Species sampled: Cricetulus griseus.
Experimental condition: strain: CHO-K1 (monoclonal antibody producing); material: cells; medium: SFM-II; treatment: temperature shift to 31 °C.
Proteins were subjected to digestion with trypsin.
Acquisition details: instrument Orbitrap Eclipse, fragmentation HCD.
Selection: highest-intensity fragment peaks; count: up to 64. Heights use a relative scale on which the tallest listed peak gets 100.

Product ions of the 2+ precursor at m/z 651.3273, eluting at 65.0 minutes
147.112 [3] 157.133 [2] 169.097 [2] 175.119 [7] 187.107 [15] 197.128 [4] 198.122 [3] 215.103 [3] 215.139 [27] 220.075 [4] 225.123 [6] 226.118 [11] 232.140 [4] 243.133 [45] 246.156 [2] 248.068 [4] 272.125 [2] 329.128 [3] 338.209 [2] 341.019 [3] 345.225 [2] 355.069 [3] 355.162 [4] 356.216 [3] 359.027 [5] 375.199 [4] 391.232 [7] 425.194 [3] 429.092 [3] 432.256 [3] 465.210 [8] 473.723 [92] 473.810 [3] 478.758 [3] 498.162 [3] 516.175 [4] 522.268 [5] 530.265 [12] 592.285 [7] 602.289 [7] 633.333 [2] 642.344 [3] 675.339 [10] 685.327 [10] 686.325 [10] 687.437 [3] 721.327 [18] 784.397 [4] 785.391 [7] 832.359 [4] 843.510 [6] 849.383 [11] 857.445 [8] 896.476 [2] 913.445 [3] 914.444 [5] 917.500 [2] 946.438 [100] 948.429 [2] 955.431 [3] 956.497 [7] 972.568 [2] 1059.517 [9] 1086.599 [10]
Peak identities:
175.119  y1
198.122  int. PQ-CO
215.139  a2
220.075  int. C(+57.02)S-CO
225.123  b2-H2O
226.118  int. PQ
232.140  y2
243.133  b2
248.068  int. C(+57.02)S
338.209  b3-H2O
345.225  y3
355.162  int. PQE
356.216  b3
425.194  y7^2+
432.256  y4
465.210  y8-NH3^2+
473.723  y8^2+
530.265  y9^2+
592.285  y5
721.327  y6
832.359  y7-NH3
849.383  y7
946.438  y8
1059.517  y9
Sequences that fit:
1. ELLPQEC(+57.02)SIGR (99%)
Modified residues: carbamidomethylation on C7; Chemical formula: C54H92N16O19S; Mass error: -3.4 ppm; Matched intensity: 68%; Bond coverage: 9 of 10